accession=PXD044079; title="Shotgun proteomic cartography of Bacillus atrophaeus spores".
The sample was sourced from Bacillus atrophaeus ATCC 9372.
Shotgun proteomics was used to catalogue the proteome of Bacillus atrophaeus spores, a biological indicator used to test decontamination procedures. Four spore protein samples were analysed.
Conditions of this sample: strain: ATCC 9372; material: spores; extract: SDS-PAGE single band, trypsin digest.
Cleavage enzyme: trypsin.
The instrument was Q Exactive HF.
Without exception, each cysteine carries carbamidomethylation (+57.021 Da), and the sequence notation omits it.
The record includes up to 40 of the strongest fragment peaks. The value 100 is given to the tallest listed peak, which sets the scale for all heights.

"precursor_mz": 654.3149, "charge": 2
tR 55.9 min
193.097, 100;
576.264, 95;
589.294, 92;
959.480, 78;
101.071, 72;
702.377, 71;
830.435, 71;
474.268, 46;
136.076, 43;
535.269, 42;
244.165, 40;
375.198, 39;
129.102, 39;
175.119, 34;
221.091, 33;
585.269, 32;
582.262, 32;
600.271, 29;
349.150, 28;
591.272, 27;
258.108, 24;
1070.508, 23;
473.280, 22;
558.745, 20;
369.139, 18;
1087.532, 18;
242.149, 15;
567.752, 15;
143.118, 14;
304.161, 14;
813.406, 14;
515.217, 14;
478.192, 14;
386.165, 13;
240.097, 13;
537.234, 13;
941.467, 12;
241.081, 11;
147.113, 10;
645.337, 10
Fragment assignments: 175.119 is y1; 304.161 is y2; 375.198 is y3; 474.268 is y4; 589.294 is y5; 702.377 is y6; 830.435 is y7; 959.480 is y8; 1087.532 is y9; 221.091 is b2; 349.150 is b3; 478.192 is b4; 813.406 is y7-NH3; 941.467 is y8-H2O; 1070.508 is y9-NH3; 535.269 is y9-H2O(2+); 193.097 is a2; 240.097 is internal QE-H2O; 242.149 is internal QI; 258.108 is internal QE; 386.165 is internal QEQ; 101.071 is Q immonium; 136.076 is Y immonium
Best match: GYQEQIDVAER 0.99
Mass error: -0.1 ppm; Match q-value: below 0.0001; Neutral mass: 1306.615 Da; Residues whose order the peaks leave open: G1-Y2